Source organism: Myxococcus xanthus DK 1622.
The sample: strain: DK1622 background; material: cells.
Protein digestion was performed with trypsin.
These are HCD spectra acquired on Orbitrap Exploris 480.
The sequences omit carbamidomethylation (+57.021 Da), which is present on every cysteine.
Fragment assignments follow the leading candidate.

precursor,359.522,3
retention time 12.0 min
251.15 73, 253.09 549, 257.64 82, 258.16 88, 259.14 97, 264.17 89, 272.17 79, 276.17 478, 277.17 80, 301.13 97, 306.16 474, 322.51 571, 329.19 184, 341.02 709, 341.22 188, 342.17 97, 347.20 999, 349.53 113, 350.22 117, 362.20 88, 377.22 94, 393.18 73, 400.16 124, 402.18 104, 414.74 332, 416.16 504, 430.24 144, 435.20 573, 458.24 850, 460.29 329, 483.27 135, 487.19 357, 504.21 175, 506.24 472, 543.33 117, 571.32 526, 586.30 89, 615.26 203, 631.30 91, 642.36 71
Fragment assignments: 306.16 y2 +MR; 435.20 y3 +E; 506.24 y4 +A; 258.16 b2 +TR; 329.19 b3 +A; 458.24 b4 +E; 571.32 b5 +L; 642.36 b6 +A; 430.24 a4; 543.33 a5
Candidates: {"TRAELAEMR": "confident"}
Calculated monoisotopic mass: 1075.5444 Da | Explained intensity: 33% | Backbone bonds with an ion: 6 of 8 | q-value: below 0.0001 | Source protein: Tyrosine--tRNA ligase (tyrS, Q1D838) | Protein's organism: Myxococcus xanthus | Neutral mass: 1075.544 Da
Probably co-isolated: DHYAQLATR, 3+, precursor 358.85. Ions: 253.09 b2; 276.17 y2; 347.20 y3; 416.16 b3; 460.29 y4; 487.19 b4; 615.26 b5